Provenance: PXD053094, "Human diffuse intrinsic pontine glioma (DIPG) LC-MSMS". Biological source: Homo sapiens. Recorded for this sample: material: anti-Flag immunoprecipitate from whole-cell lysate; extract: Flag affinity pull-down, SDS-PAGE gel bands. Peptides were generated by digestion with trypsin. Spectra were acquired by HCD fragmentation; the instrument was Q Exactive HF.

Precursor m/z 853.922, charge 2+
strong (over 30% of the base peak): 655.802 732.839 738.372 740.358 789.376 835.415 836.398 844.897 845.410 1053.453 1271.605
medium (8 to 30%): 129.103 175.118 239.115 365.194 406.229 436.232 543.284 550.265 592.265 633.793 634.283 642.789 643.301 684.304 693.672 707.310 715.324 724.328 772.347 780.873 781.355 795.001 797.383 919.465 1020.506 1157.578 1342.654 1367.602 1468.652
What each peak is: y8 919.47, y9 +T 1020.51, y10 +H 1157.58, y11 +N 1271.61, y12 +A 1342.65, y13²⁺ +H 740.36, y14²⁺ +N 797.38, b3 +INH 365.19, b4 +A 436.23, b5 +N 550.27, b8 +HTG 845.41, b11²⁺ +SNH 592.27, b12²⁺ +T 642.79, b13²⁺ +Y 724.33, b14²⁺ +L 780.87, y1-H2O 129.10, y3-NH3 406.23, b12-H2O²⁺ 633.79, b12-NH3²⁺ 634.28, b13-H2O²⁺ 715.32, b14-NH3²⁺ 772.35, int HT 239.12
Putative peptide: INHANHTGSNHTYLK
Reliability: 99%
Elemental formula: C73H111N25O23 | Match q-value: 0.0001 | Taxon: Homo sapiens